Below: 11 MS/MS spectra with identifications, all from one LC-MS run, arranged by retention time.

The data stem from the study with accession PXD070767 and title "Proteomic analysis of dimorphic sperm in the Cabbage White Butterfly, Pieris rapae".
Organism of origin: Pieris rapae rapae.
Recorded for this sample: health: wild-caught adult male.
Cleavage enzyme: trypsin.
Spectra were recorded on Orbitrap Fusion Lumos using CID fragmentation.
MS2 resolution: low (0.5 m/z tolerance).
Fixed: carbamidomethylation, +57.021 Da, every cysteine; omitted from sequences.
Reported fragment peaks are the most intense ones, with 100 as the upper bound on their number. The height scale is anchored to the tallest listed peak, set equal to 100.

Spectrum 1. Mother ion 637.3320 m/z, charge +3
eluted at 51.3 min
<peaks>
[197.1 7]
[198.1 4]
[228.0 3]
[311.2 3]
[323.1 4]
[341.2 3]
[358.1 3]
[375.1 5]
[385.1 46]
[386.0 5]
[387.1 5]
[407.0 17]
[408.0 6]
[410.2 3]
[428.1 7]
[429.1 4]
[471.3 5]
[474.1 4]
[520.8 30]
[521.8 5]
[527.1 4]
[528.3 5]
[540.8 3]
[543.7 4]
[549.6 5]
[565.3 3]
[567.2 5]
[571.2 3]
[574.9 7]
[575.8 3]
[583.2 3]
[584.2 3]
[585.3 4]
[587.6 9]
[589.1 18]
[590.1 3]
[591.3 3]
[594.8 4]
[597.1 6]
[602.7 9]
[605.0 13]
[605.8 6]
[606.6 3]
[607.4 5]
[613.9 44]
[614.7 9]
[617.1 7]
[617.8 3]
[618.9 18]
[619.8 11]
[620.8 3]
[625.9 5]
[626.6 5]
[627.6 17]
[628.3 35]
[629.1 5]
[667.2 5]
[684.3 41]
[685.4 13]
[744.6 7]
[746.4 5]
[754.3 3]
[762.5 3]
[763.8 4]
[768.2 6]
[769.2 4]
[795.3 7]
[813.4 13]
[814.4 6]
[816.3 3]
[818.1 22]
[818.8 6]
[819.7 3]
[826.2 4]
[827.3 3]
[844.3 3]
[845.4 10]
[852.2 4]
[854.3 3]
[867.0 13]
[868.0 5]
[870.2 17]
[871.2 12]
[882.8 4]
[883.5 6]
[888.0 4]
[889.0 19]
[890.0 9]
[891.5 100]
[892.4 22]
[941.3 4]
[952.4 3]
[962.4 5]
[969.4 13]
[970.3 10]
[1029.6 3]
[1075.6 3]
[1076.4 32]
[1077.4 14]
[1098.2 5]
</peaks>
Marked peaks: 375.1 (y3) | 474.1 (y4) | 684.3 (y6) | 813.4 (y7) | 471.3 (y8++) | 520.8 (y9++) | 585.3 (y10++) | 818.1 (y14++) | 891.5 (y15++) | 583.2 (b4) | 870.2 (b7) | 969.4 (b8) | 358.1 (y3-NH3) | 795.3 (y7-H2O) | 605.0 (y11-H2O++ or b10-H2O++) | 613.9 (y11++ or b10++) | 685.4 (y6 isotope) | 814.4 (y7 isotope) | 970.3 (b8 isotope)
Proposed peptide: KFFCTGEVKEPIVNNK
How sure: firm
Modifications: only the fixed ones; Explained intensity: 38%

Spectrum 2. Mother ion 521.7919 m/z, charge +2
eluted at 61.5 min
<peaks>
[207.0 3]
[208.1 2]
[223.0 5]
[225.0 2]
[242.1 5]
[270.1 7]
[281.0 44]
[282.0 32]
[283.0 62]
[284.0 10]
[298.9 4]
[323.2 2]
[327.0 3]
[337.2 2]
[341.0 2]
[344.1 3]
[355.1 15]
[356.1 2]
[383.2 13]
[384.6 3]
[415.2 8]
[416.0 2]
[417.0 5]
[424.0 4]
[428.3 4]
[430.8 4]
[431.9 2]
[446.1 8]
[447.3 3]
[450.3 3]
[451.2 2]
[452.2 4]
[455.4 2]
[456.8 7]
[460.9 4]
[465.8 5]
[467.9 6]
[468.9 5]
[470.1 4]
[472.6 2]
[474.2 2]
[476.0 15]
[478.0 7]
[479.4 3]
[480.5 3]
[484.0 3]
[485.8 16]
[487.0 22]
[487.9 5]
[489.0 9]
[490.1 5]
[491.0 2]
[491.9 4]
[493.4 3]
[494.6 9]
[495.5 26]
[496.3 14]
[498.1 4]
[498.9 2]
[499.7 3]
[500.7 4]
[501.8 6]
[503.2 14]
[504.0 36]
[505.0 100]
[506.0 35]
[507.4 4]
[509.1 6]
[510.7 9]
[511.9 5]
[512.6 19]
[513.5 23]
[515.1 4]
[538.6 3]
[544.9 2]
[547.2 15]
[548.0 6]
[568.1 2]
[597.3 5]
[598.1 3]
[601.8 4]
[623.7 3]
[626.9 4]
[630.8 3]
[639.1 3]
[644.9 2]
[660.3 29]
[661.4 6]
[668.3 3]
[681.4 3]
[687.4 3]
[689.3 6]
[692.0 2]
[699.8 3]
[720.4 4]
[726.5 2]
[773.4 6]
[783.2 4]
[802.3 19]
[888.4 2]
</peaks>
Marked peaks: 446.1 (y4) | 547.2 (y5) | 660.3 (y6) | 773.4 (y7) | 888.4 (y8) | 270.1 (b3) | 383.2 (b4) | 597.3 (b6) | 355.1 (a4) | 512.6 (parent-H2O++) | 447.3 (y4 isotope) | 661.4 (y6 isotope)
Proposed peptide: GPDIITGELK
How sure: good
Modifications: none; Explained intensity: 15%

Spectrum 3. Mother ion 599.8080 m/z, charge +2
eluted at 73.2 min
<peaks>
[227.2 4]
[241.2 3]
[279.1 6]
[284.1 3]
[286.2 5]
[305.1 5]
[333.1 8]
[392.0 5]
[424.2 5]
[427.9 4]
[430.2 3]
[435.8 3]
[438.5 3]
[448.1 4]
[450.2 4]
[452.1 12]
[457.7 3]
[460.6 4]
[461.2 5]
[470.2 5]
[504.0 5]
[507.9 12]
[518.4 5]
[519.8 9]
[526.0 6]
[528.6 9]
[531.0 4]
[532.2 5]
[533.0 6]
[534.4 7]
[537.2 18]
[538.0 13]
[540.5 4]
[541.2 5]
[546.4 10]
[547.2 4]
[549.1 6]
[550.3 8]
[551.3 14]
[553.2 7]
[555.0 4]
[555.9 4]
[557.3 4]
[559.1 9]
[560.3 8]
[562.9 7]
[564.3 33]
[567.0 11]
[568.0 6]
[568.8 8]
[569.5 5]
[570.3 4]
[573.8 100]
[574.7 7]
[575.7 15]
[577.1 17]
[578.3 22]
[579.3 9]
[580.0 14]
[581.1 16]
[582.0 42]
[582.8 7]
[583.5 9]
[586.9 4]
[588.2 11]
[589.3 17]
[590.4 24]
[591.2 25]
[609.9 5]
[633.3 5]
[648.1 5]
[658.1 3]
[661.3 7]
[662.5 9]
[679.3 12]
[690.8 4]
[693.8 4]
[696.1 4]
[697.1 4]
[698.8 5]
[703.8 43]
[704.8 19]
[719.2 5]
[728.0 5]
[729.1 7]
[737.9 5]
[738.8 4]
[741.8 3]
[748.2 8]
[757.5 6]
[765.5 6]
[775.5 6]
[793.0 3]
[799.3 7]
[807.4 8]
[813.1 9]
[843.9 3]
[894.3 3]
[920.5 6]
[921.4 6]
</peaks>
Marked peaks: 305.1 (y3) | 452.1 (y4) | 551.3 (y5) | 679.3 (y6) | 807.4 (y7) | 920.5 (y8) | 279.1 (b2) | 894.3 (b7) | 661.3 (y6-H2O)
Proposed peptide: YDLQQVFTGK
How sure: good
Modifications: none; Explained intensity: 8%

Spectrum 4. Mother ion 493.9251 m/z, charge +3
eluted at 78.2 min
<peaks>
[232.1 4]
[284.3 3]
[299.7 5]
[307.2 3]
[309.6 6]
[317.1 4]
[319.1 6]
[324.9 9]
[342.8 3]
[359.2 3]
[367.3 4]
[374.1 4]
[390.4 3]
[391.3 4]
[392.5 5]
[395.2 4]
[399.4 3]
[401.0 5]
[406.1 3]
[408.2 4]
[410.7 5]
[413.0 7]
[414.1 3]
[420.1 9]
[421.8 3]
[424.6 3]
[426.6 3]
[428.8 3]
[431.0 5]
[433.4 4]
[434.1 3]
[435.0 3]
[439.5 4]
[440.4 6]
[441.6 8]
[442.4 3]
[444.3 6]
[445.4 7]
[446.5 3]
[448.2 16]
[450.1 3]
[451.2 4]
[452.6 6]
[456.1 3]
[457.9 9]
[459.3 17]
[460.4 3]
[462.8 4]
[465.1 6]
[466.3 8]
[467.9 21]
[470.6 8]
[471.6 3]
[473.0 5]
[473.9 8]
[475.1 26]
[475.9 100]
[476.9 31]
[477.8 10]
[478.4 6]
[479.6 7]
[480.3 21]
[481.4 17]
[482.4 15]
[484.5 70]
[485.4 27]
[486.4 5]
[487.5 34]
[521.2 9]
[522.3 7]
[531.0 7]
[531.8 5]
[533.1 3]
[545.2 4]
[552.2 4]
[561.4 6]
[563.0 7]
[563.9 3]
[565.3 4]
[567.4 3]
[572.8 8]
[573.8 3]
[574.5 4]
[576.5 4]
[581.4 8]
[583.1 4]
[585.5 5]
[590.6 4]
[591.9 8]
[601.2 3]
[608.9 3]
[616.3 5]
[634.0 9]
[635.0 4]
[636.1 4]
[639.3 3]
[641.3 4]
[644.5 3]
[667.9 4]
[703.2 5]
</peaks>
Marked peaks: 319.1 (y3) | 420.1 (y4) | 521.2 (y5) | 581.4 (b11++) | 480.3 (y9++ or b9++) | 634.0 (b6 or y6)
Proposed peptide: CMASAIIVITTSGR
How sure: good
Modifications: only the fixed ones; Explained intensity: 8%

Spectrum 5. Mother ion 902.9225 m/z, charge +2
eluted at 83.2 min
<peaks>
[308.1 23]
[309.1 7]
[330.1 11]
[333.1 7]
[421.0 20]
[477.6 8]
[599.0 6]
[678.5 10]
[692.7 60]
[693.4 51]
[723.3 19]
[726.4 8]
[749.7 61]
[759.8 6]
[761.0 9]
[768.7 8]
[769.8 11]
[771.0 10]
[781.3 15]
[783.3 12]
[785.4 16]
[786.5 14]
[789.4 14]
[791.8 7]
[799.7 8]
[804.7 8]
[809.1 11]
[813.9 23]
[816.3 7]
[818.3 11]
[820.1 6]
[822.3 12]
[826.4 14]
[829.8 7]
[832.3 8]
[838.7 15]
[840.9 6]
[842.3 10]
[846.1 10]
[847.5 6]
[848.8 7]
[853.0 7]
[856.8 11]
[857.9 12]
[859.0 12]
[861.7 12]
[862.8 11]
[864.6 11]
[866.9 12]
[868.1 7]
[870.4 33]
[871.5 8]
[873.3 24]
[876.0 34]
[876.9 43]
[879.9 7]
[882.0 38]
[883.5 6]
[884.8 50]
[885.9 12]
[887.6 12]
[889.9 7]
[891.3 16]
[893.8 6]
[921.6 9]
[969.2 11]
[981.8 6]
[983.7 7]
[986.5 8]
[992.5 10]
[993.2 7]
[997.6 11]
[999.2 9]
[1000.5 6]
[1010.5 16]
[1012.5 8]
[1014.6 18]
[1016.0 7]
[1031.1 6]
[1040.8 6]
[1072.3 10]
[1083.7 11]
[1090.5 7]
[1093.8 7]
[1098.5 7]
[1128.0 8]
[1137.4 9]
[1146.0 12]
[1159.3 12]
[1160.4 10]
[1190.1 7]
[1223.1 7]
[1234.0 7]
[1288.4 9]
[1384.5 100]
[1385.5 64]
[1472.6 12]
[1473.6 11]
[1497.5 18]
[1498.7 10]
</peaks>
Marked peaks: 333.1 (y3) | 723.3 (y7) | 999.2 (y9) | 1159.3 (y10) | 1384.5 (y12) | 692.7 (y12++) | 1497.5 (y13) | 749.7 (y13++) | 308.1 (b2) | 421.0 (b3) | 1472.6 (b12) | 893.8 (parent-H2O++) | 1160.4 (y10 isotope) | 1385.5 (y12 isotope) | 1473.6 (b12 isotope) | 1498.7 (y13 isotope)
Proposed peptide: FCLPQCFEGAYVSVK
How sure: firm
Modifications: only the fixed ones; Explained intensity: 30%

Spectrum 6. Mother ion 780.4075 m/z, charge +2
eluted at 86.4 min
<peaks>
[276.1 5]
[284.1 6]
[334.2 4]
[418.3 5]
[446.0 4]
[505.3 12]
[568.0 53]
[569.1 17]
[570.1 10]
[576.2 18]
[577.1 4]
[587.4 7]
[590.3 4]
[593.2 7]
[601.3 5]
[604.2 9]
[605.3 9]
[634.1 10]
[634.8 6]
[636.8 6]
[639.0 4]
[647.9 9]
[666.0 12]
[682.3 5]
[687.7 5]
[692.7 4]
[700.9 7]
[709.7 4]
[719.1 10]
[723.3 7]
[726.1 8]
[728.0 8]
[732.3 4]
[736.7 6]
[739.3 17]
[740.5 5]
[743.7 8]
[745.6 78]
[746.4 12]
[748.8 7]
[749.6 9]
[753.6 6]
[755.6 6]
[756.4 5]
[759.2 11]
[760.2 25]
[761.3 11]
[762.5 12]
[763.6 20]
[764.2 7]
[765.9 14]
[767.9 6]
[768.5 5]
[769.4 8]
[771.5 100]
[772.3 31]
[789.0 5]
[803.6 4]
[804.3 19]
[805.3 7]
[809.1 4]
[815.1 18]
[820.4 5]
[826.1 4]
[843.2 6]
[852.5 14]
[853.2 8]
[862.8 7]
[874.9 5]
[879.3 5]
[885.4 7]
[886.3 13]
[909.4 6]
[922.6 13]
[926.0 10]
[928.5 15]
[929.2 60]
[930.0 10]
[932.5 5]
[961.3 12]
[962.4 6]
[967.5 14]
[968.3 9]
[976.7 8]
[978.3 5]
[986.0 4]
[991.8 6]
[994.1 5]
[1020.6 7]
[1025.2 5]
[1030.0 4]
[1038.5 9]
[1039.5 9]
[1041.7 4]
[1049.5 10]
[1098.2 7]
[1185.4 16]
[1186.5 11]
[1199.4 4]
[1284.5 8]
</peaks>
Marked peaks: 418.3 (y4) | 604.2 (y6) | 804.3 (y8) | 967.5 (y9) | 1038.5 (y10) | 1185.4 (y11) | 1284.5 (y12) | 276.1 (b2) | 843.2 (b7) | 1199.4 (b11) | 1020.6 (y10-H2O) | 505.3 (b4-NH3) | 576.2 (b5-NH3) | 739.3 (b6-NH3) | 771.5 (parent-H2O++) | 577.1 (b5-NH3 isotope) | 805.3 (y8 isotope) | 968.3 (y9 isotope) | 1186.5 (y11 isotope)
Proposed peptide: QFVFAYSLADGTIK
How sure: firm
Modifications: none; Explained intensity: 25%

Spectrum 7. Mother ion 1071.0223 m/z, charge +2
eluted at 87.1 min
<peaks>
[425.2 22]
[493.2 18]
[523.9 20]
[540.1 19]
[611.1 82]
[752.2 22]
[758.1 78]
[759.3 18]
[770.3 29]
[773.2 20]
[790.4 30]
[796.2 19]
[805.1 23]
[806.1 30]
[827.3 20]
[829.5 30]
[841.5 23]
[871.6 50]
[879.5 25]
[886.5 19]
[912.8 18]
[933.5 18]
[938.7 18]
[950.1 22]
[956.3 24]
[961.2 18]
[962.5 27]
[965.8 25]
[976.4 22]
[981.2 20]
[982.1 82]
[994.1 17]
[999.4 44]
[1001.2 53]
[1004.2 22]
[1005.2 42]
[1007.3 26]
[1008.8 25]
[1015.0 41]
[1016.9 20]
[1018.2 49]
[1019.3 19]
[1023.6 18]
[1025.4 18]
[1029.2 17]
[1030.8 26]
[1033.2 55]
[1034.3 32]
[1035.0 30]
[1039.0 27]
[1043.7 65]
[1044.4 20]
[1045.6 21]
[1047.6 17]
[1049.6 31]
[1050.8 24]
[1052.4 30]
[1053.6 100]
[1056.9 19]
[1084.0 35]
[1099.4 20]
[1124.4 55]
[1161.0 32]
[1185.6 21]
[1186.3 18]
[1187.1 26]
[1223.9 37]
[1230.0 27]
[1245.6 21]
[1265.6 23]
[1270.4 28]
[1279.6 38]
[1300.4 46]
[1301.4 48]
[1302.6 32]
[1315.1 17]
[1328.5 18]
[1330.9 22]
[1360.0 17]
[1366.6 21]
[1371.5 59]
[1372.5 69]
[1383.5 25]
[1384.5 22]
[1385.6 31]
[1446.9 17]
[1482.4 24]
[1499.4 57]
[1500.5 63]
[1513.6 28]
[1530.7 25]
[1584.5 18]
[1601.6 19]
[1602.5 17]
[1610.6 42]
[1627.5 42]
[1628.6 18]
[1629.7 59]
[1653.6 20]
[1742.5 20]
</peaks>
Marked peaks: 425.2 (y3) | 540.1 (y4) | 611.1 (y5) | 758.1 (y6) | 999.4 (y8) | 1185.6 (y10) | 1300.4 (y11) | 1371.5 (y12) | 1499.4 (y13) | 1627.5 (y14) | 950.1 (y17++) | 770.3 (b7) | 841.5 (b8) | 956.3 (b9) | 1270.4 (b12) | 1383.5 (b13) | 1530.7 (b14) | 1601.6 (b15) | 752.2 (b7-H2O) | 1025.4 (b10-H2O) | 1124.4 (b11-H2O) | 1366.6 (b13-NH3) | 1513.6 (b14-NH3) | 759.3 (y6 isotope) | 1384.5 (b13 isotope) | 1500.5 (y13 isotope) | 1602.5 (b15 isotope) | 1628.6 (y14 isotope)
Proposed peptide: ELSALQQADSVQLFADYDK
How sure: firm
Modifications: none; Explained intensity: 31%

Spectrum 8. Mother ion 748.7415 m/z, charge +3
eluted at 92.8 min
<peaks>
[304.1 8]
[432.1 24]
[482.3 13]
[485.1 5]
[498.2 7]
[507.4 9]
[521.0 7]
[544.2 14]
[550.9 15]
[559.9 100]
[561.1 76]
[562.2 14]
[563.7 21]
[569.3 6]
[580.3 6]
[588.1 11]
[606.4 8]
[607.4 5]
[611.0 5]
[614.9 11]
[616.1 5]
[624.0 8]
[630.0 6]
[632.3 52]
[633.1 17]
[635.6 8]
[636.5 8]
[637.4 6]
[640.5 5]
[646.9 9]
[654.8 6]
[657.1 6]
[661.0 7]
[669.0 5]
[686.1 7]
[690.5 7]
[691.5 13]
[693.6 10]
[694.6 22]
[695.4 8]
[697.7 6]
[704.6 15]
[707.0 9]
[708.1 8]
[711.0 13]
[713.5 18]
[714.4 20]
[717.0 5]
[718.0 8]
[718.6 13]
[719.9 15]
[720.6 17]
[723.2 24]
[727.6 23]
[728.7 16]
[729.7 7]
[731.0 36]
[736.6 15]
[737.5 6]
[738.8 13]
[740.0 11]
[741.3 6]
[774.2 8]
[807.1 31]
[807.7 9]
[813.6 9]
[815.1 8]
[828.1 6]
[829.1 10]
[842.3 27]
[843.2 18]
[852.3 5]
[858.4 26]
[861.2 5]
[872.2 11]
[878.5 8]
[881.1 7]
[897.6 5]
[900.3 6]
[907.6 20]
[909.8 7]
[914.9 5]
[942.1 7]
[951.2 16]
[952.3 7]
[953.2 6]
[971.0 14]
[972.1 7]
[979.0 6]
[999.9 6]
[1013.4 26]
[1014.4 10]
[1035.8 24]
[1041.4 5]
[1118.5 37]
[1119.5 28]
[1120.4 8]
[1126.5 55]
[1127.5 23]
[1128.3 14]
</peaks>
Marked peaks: 304.1 (y2) | 432.1 (y3) | 632.3 (y5) | 858.4 (y7) | 1118.5 (y9) | 559.9 (y9++) | 900.3 (b8) | 1013.4 (b9) | 507.4 (b9++) | 1126.5 (b10) | 563.7 (b10++) | 807.1 (b14++) | 971.0 (b17++) | 544.2 (y4-NH3) | 633.1 (y5 isotope) | 1014.4 (b9 isotope) | 1119.5 (y9 isotope) | 1127.5 (b10 isotope)
Proposed peptide: KVDVLSEELLPYIIAEQER
How sure: firm
Modifications: none; Explained intensity: 36%

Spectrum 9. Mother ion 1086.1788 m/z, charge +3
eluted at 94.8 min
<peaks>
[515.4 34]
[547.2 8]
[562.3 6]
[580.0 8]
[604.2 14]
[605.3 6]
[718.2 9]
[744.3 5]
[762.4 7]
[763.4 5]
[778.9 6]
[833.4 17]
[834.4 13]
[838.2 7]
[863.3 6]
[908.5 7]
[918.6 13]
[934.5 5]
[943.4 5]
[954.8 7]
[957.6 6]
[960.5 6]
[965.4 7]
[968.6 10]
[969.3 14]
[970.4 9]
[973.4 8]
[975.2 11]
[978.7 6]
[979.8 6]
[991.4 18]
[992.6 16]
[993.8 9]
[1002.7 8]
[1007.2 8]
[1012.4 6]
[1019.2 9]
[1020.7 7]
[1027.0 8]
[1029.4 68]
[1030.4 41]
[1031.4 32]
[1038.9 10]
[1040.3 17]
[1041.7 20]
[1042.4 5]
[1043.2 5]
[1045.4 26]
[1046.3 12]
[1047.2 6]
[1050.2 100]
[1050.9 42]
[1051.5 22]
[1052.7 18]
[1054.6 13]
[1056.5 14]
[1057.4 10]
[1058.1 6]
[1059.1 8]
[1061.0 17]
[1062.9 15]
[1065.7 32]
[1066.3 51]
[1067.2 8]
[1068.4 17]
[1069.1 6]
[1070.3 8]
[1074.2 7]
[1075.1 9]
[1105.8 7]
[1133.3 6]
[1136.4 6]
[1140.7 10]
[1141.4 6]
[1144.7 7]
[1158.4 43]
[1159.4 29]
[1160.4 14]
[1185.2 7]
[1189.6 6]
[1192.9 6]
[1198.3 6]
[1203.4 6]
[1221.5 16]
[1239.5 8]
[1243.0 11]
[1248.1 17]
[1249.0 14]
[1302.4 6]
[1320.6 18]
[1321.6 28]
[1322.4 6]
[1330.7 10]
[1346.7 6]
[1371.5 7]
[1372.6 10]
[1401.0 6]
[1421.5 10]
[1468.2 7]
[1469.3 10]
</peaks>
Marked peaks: 547.2 (y5) | 604.2 (y6) | 718.2 (y7) | 833.4 (y8) | 1029.4 (y10) | 515.4 (y10++) | 1158.4 (y11) | 918.6 (y17++) | 969.3 (y18++) | 1248.1 (y24++) | 762.4 (b7) | 991.4 (b10) | 1221.5 (b12) | 943.4 (b18++) | 1050.2 (b20++) | 1468.2 (b29++) | 1012.4 (y10-NH3) | 744.3 (b7-H2O) | 973.4 (b10-H2O) | 1320.6 (b13 or y25-H2O++) | 605.3 (y6 isotope) | 1030.4 (y10 isotope) | 1159.4 (y11 isotope)
Proposed peptide: LGLDSLYTGATEVTGDEYNVEPVDNGPGAFR
How sure: good
Modifications: none; Explained intensity: 37%

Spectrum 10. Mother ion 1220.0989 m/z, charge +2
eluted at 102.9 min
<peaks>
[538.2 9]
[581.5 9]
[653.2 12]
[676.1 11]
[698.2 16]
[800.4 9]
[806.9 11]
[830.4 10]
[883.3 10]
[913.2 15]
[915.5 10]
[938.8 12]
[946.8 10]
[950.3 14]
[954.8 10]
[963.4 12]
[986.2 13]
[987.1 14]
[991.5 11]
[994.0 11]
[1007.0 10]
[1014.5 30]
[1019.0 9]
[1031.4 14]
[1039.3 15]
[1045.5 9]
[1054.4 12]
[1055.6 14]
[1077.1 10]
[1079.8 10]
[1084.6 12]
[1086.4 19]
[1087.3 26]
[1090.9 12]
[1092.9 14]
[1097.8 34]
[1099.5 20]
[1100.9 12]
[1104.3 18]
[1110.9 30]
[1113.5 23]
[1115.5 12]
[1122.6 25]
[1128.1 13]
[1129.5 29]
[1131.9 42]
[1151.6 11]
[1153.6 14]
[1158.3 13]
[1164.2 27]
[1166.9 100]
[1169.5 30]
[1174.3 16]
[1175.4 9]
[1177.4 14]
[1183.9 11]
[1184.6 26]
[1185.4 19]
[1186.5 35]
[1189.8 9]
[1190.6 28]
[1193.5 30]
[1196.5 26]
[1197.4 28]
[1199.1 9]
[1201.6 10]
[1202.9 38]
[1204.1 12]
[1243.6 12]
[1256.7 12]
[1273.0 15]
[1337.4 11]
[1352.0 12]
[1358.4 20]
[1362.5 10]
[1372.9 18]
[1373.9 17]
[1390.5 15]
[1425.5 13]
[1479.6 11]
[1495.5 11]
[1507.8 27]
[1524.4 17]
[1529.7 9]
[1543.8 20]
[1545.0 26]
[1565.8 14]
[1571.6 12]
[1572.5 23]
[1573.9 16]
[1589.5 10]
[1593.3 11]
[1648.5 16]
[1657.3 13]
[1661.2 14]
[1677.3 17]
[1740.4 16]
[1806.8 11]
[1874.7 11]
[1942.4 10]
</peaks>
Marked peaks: 653.2 (y5) | 800.4 (y6) | 1099.5 (y9) | 1196.5 (y10) | 1425.5 (y12) | 1014.5 (b9) | 1129.5 (b10) | 1243.6 (b11)
Proposed peptide: LLQAAEQLFDNPLADFSNYNR
How sure: good
Modifications: none; Explained intensity: 9%

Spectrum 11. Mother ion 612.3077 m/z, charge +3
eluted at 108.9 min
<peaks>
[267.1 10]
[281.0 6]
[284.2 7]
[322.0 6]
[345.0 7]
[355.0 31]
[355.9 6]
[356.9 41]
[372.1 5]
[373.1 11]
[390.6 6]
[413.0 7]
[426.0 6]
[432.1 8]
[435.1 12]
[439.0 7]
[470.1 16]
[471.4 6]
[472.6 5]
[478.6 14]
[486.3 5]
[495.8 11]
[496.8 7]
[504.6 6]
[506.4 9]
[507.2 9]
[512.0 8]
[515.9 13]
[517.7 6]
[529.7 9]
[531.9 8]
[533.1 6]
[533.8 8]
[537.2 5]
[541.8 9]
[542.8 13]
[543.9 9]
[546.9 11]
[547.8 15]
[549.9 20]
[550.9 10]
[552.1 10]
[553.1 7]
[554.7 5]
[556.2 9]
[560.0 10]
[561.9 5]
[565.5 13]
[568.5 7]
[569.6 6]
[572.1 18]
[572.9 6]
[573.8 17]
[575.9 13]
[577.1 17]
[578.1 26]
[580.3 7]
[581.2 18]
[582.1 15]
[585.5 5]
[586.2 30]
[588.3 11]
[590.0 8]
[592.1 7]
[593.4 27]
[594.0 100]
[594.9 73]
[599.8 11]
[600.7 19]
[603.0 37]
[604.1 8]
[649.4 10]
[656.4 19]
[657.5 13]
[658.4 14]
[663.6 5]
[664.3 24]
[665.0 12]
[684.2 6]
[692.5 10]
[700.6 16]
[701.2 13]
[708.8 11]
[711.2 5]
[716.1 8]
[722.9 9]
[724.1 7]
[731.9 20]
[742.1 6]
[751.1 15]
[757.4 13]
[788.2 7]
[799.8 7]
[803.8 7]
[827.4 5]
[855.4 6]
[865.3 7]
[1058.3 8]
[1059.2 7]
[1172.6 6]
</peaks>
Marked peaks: 322.0 (y2) | 506.4 (y4) | 664.3 (y6) | 556.2 (y10++) | 658.4 (y12++) | 731.9 (y13++) | 373.1 (b4) | 1058.3 (b10) | 529.7 (b10++) | 586.2 (b11++) | 757.4 (b15++) | 355.0 (b4-H2O) | 656.4 (b13-H2O++) | 435.1 (y3 or b8-H2O++) | 577.1 (b6 or y5) | 355.9 (b4-H2O isotope)
Proposed peptide: SEGVFGFYNGLSAALFR
How sure: good
Modifications: none; Explained intensity: 19%